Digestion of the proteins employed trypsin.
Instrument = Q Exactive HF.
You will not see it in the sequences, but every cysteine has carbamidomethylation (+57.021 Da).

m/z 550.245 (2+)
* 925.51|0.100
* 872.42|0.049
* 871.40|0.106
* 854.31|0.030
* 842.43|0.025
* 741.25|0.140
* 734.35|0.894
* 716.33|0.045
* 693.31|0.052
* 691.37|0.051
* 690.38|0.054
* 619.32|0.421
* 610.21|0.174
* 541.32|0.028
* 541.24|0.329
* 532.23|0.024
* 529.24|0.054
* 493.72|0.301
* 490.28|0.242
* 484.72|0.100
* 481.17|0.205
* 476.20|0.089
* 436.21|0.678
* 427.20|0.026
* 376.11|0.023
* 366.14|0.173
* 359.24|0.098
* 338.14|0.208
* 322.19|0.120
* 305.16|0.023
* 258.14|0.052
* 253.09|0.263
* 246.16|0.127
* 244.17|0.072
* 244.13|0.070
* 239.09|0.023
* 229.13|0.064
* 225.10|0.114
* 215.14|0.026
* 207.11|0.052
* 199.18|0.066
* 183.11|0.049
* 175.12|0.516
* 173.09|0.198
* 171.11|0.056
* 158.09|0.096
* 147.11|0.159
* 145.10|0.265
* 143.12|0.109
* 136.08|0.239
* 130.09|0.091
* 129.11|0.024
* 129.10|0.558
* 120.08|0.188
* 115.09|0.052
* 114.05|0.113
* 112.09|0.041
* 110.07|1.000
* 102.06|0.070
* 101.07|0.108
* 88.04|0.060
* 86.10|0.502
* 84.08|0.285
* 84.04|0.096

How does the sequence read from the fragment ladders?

Precursor: m/z 550.245; charge: 2+; neutral mass: 1098.475 Da.

y series from the C-terminal end, starting value H2O + H+ (19.018):
y1 175.12: +156.10 = R
y2 246.16: +71.04 = A
y3 359.24: +113.08 = L/I
y4 490.28: +131.04 = M
y5 619.32: +129.04 = E
y6 734.35: +115.03 = D
y7 871.40: +137.05 = H
What is left from the last y ion to MH+: 228.08 = a gap, perhaps M + P, or N + N

b ions: N-terminus first, starting mass one proton (1.007):
b1 114.05: +113.04 = A with the terminal +42.01
b3 366.14: +252.09 = a gap, perhaps D + H
b4 481.17: +115.03 = D
b5 610.21: +129.04 = E
b6 741.25: +131.04 = M
What remains between the final b ion and the whole peptide (MH+, less water)? 340.22 = an open gap

From b 114.05, y 871.40 and the neutral mass: 115.04 = D

(+42.01)-ADHDEMIAR matches; calculated mass 1098.476 Da. These steps cannot tell L from I.

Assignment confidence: very high, 99%
Peak labels:
ion	m/z
immonium E-H2O	84.04
immonium L/I	86.10
immonium D	88.04
immonium E	102.06
immonium H	110.07
immonium R-NH3	112.09
b1+	114.05
immonium R	129.11
y1-NH3+	158.09
y1+	175.12
internal DH-CO	225.10
y2-NH3+	229.13
y2+	246.16
internal DH	253.09
a3+	338.14
y3+	359.24
b3+	366.14
internal DEM	376.11
y7-H2O++	427.20
y7++	436.21
b4+	481.17
y8-H2O++	484.72
y4+	490.28
y8++	493.72
precursor-H2O++	541.24
b5+	610.21
y5+	619.32
y6+	734.35
b6+	741.25
y7+	871.40